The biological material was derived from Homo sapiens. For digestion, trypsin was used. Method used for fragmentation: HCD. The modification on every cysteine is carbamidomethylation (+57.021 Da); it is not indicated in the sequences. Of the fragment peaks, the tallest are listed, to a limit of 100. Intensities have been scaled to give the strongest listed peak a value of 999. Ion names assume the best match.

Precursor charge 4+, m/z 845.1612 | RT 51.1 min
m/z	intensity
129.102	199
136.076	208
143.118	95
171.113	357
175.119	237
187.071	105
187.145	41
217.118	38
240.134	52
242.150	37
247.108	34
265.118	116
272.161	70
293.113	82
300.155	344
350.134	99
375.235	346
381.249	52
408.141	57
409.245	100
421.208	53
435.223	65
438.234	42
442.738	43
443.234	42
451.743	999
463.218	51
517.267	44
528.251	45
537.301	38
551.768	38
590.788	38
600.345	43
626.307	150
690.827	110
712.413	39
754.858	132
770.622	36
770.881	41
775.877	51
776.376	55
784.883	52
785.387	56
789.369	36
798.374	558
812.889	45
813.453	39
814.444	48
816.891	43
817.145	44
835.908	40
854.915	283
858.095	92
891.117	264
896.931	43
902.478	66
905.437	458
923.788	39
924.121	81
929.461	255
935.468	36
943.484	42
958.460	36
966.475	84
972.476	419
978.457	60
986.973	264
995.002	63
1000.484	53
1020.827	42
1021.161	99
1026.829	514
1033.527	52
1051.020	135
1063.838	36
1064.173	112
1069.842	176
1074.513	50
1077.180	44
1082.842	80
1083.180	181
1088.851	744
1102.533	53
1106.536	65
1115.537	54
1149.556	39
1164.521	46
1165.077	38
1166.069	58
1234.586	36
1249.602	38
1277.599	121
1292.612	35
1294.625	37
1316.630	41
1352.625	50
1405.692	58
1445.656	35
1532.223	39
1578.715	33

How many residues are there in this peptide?
Residue count: 28.

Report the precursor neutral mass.
With 1.00728 as the proton mass, (m/z − 1.00728) × 4 = 3376.616 Da.

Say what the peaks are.
imm. Y = 136.076, a2 = 143.118, b2 = 171.113, y1 = 175.119, int(GE) = 187.071, int(YT-18) = 247.108, int(YT) = 265.118, a3 = 272.161, int(EY) = 293.113, b3 = 300.155, int(GEY) = 350.134, y3 = 375.235, int(YED) = 408.141, int(EKY) = 421.208, a4 = 435.223, y7-18^2 = 442.738, y7-17^2 = 443.234, y7^2 = 451.743, b4 = 463.218, int(DQRQ) = 528.251, y9^2 = 590.788, y10^2 = 626.307, y11^2 = 690.827, y12^2 = 754.858, b13-18^2 = 775.877, b13-17^2 = 776.376, b13^2 = 784.883, b13^2 13C = 785.387, y13-18^2 = 789.369, y13^2 = 798.374, y27^4 = 816.891, y27^4 13C = 817.145, y14^2 = 854.915, y21^3 = 858.095, y22^3 = 891.117, y15-17^2 = 896.931, y7 = 902.478, y15^2 = 905.437, y23^3 = 929.461, b16^2 = 935.468, y24^3 = 972.476, y16-17^2 = 978.457, y16^2 = 986.973, y8-17 = 1000.484, y25^3 = 1026.829, y17^2 = 1051.020, y26^3 = 1069.842, y27^3 = 1088.851, y18-18^2 = 1106.536, y18^2 = 1115.537, y19^2 = 1165.077, y10-17 = 1234.586, a11 = 1249.602, b11 = 1277.599, b12 = 1405.692, y13-17 = 1578.715

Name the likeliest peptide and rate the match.
LGEYEDVSRVEKYTISQEAYDQRQDTVR
Confidence: 0.99